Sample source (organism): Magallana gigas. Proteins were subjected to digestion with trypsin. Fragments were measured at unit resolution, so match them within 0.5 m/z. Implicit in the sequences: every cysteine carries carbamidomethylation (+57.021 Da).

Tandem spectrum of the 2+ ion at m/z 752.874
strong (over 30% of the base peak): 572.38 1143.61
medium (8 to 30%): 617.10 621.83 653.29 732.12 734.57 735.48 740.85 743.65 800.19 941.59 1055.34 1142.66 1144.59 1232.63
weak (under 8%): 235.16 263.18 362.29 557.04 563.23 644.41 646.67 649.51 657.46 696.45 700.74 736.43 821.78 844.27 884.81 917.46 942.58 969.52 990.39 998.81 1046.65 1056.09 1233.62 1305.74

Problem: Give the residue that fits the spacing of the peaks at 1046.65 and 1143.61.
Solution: That is a gap of 96.96, so it matches proline (P) (residue mass 97.05).

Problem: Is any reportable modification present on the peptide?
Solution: The answer is no.

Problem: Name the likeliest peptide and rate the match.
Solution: DFVPESWENLLR (confident, 99%)

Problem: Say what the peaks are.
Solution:
y9²⁺	572.38
y9	1143.61
y10²⁺	621.83
parent-H2O²⁺	743.65
y9 iso1	1144.59
b2	263.18
b3	362.29
y7	917.46
a2	235.16
y8	1046.65
y5	644.41
b8	990.39
b6-H2O	657.46

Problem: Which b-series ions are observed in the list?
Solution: b2, b3 and b8.

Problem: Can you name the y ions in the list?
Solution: y5, y7, y8, y9 and y10.

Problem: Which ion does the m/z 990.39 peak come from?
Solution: m/z 990.39 corresponds to b8, i.e. the first 8 residues (DFVPESWE), charge 1+.